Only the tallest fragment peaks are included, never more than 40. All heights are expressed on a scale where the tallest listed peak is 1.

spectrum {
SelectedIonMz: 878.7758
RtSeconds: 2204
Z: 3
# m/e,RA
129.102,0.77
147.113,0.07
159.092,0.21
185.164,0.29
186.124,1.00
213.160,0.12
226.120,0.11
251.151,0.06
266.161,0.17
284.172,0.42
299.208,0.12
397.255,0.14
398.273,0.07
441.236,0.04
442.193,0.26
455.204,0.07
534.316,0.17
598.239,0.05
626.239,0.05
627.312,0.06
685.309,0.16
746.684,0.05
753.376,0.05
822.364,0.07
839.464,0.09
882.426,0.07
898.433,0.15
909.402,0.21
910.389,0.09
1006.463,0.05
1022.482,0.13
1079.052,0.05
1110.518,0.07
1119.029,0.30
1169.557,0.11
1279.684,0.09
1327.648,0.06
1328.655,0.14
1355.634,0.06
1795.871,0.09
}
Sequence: VLGKPQTDPTLEWFLSHC[+47.9847]HIHK (confidence 90%)
Monoisotopic mass: 2633.3060 Da | Precursor mass error: -0.2 ppm | Explained intensity: 89% | Species: Escherichia coli | Observed mass: 2633.306 Da | Order taken from the database: V1-L2, G3-K4, P5-Q6, T7-D8, P9-E12
Fragment assignments: y1-18 (129.102); y1 (147.113); immonium W (159.092); a2 (185.164); int GK (186.124); b2 (213.160); int PQ (226.120); int HI (251.151); y2-18 (266.161); y2 (284.172); int LGK (299.208); y3 (397.255); b4 (398.273); int PTLE (441.236); int PQTD (442.193); y7^2 (455.204); y4 (534.316); int PTLEW (627.312); y5 (685.309); y6 (822.364); b8 (839.464); y14^2 (898.433); y7 (909.402); y16^2 (1006.463); y8 (1022.482); y18^2 (1119.029); y9 (1169.557); b12 (1279.684); y10 (1355.634); y14 (1795.871)

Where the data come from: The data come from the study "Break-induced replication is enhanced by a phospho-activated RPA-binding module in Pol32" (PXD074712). The study's record names Escherichia coli and Saccharomyces cerevisiae. Recorded for this sample: material: recombinant Trx-Pol32 RBM (aa 248-264) fusion protein expressed in E. coli; treatment: in vitro kinase reaction with TAP-tagged Cdc5. The digesting enzyme was trypsin. Setup: Orbitrap Exploris 480, HCD.